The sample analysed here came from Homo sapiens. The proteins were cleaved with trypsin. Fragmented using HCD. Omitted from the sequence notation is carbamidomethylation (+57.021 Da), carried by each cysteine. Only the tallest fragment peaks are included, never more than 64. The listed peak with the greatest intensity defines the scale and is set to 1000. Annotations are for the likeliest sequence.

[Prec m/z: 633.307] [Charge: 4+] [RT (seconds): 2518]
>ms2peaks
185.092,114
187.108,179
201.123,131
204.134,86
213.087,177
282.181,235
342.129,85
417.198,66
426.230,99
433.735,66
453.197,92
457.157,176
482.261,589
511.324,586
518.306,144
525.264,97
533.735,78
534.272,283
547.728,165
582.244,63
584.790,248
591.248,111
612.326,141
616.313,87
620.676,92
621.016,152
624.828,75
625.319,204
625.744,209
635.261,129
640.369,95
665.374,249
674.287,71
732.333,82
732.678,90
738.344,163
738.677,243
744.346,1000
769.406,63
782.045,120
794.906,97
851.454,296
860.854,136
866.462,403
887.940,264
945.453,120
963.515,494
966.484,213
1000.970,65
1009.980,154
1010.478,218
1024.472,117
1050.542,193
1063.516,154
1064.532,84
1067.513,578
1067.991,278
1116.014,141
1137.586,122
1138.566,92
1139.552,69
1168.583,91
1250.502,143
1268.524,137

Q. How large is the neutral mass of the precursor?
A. Applying (m/z − 1.00728) × 4 yields 2529.199 Da.

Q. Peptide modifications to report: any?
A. Negative.

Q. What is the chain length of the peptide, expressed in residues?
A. Residue count: 24.

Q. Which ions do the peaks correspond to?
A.
* 511.324 = y5
* 640.369 = y6 +E
* 769.406 = y7 +E
* 866.462 = y8 +P
* 433.735 = y8++
* 963.515 = y9 +P
* 482.261 = y9++
* 1050.542 = y10 +S
* 1137.586 = y11 +S
* 794.906 = y15++
* 887.940 = y17++ +GE
* 945.453 = y18++ +D
* 1009.980 = y19++ +E
* 1116.014 = y21++ +PD
* 744.346 = y21+++
* 782.045 = y22+++ +I
* 187.108 = b2 +VS
* 1000.970 = y19-H2O++
* 282.181 = b3-H2O
* 185.092 = internal-SP
* 201.123 = internal-SI
* 213.087 = internal-PD
* 342.129 = internal-PDE
* 453.197 = internal-PPEE
* 457.157 = internal-PDED
* 1010.478 = y19++ isotope

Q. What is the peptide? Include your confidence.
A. VSIPDEDGESRAHSSPPEEPGPLK (secure)